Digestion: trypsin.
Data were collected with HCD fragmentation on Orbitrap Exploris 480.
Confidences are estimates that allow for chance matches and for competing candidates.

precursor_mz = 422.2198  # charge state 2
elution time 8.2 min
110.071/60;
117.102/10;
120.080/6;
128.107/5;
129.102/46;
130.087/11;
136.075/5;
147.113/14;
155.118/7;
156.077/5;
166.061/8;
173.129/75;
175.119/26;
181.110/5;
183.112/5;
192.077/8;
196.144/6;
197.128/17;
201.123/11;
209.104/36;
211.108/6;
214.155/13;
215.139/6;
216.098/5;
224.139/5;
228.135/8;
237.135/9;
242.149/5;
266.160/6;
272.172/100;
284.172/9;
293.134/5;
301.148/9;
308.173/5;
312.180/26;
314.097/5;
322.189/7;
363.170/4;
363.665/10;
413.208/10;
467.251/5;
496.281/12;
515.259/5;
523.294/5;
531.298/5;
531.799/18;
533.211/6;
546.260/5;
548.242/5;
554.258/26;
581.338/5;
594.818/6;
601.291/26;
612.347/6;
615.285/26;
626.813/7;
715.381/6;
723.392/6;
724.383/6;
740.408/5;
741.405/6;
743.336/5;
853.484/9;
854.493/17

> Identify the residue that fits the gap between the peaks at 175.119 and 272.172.
Here the gap is 97.053, a match for proline (P) with its residue mass of 97.053.

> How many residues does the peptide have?
The peptide is 7 residues long.

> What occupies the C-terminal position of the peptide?
Arginine [R].

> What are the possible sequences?
KEAENPR
How sure: probable

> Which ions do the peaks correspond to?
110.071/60 [?];
117.102/10 [?];
120.080/6 [?];
128.107/5 [?];
129.102/46 [?];
130.087/11 [?];
136.075/5 [?];
147.113/14 [?];
155.118/7 [?];
156.077/5 [?];
166.061/8 [?];
173.129/75 [?];
175.119/26 [y1];
181.110/5 [?];
183.112/5 [?];
192.077/8 [?];
196.144/6 [?];
197.128/17 [?];
201.123/11 [?];
209.104/36 [?];
211.108/6 [?];
214.155/13 [?];
215.139/6 [?];
216.098/5 [?];
224.139/5 [?];
228.135/8 [?];
237.135/9 [?];
242.149/5 [?];
266.160/6 [?];
272.172/100 [y2];
284.172/9 [?];
293.134/5 [?];
301.148/9 [?];
308.173/5 [?];
312.180/26 [?];
314.097/5 [?];
322.189/7 [?];
363.170/4 [?];
363.665/10 [?];
413.208/10 [precursor-H2O 2+];
467.251/5 [?];
496.281/12 [?];
515.259/5 [y4];
523.294/5 [?];
531.298/5 [?];
531.799/18 [?];
533.211/6 [?];
546.260/5 [?];
548.242/5 [?];
554.258/26 [b5-H2O];
581.338/5 [?];
594.818/6 [?];
601.291/26 [?];
612.347/6 [?];
615.285/26 [?];
626.813/7 [?];
715.381/6 [?];
723.392/6 [?];
724.383/6 [?];
740.408/5 [?];
741.405/6 [?];
743.336/5 [?];
853.484/9 [?];
854.493/17 [?]

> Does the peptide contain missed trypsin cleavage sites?
n = 1; after K1.

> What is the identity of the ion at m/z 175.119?
m/z 175.119 is identified as y1, representing the last residue (R), charge 1+.

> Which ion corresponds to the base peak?
It is y2 at m/z 272.172: the last 2 residues (PR), charge 1+.